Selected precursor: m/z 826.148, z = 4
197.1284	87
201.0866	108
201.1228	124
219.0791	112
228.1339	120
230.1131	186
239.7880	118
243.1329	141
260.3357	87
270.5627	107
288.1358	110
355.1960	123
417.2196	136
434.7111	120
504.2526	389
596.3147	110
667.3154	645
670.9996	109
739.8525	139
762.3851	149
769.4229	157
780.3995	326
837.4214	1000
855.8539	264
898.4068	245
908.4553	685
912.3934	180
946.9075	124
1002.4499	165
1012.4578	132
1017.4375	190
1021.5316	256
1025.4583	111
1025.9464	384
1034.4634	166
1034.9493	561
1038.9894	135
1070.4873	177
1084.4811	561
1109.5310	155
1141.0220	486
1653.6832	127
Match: DMEWM(+15.99)RPVYEYHGLSTGVILAGLYSNQR - 45%; or DM(+15.99)EWMRPVYEYHGLSTGVILAGLYSNQR - 45%
Species: Chlorobaculum tepidum; Observed mass: 3300.563 Da
Assigned peaks, taking the likeliest candidate: [(837.4214, "y7"), (908.4553, "y8"), (667.3154, "y5"), (1034.9493, "b17²⁺"), (1084.4811, "b18²⁺"), (1141.0220, "b19²⁺"), (504.2526, "y4"), (1025.9464, "b17-H2O²⁺"), (780.3995, "y6"), (855.8539, "b13²⁺"), (912.3934, "b14²⁺"), (762.3851, "y6-H2O"), (417.2196, "y3"), (1653.6832, "b12"), (201.1228, "LS internal"), (946.9075, "b15-H2O²⁺"), (219.0791, "a2"), (197.1284, "PV internal")]

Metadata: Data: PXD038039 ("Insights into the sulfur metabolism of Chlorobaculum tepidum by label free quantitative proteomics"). Origin (species): Chlorobaculum tepidum TLS. Proteolytic enzyme: trypsin. Precursors were fragmented using HCD.